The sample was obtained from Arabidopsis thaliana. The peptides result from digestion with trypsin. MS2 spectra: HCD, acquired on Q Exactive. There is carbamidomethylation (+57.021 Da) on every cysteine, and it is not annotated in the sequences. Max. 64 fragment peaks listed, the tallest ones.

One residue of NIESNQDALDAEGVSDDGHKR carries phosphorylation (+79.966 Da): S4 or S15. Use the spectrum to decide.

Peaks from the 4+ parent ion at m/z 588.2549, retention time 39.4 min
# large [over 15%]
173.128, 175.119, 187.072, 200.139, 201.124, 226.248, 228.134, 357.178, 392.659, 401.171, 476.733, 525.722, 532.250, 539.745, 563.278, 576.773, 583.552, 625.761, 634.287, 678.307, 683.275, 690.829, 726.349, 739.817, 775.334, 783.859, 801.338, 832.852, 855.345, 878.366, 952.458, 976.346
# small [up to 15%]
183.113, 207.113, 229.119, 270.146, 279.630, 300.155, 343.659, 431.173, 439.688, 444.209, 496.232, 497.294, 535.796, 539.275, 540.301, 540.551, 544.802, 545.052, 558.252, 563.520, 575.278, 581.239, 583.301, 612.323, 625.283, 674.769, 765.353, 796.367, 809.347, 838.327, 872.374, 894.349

Putting the modification on S15 matches y11++ at 625.761, y12++ at 683.275 and y13++ at 739.817; putting it on S4 does not. Result: site S15, NIESNQDALDAEGVS(ph)DDGHKR.

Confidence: 99%
Marked peaks: 175.119: y1, 187.072: int. DA, 200.139: a2, 201.124: int. LD-CO, 228.134: b2, 229.119: int. LD, 300.155: int. DAL, 357.178: b3, 444.209: b4, 476.733: y9-H3PO4++, 497.294: y4, 525.722: y9++, 558.252: b5, 576.773: y11-H3PO4++, 581.239: y10-H2O++, 612.323: y5, 625.761: y11++, 634.287: y12-H3PO4++, 683.275: y12++, 690.829: y13-H3PO4++, 726.349: y14-H3PO4++, 739.817: y13++, 775.334: y14++, 783.859: y15-H3PO4++, 796.367: y7-H3PO4, 801.338: b7, 832.852: y15++, 855.345: b8-NH3, 872.374: b8, 894.349: y7, 952.458: y9-H3PO4